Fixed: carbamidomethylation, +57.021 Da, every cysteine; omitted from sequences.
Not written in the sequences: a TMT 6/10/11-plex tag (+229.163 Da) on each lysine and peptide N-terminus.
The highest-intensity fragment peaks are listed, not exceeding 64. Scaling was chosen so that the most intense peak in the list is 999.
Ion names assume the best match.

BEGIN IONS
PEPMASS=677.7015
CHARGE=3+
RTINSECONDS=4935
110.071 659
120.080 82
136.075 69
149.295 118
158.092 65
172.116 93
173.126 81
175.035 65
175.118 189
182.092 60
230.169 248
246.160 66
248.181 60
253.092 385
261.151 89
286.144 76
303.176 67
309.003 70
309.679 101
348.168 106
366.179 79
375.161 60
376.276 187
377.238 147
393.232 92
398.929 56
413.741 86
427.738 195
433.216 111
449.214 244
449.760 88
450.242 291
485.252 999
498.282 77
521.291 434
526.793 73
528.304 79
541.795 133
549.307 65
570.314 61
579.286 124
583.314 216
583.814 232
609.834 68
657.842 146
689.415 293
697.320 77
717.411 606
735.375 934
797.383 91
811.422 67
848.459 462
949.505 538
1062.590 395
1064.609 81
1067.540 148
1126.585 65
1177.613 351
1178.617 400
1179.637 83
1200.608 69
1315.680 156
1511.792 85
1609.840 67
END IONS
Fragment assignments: none made
Putative IDs: unassigned

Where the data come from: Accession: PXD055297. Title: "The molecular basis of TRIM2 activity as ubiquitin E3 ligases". Organisms in this study: Homo sapiens and Mus musculus. The sample: method: TMT isobaric labelling, high pH reversed-phase fractionation, nanoLC-MS/MS DDA; fraction: fraction 3. Proteolytic enzyme: trypsin. Peptide fragmentation: HCD.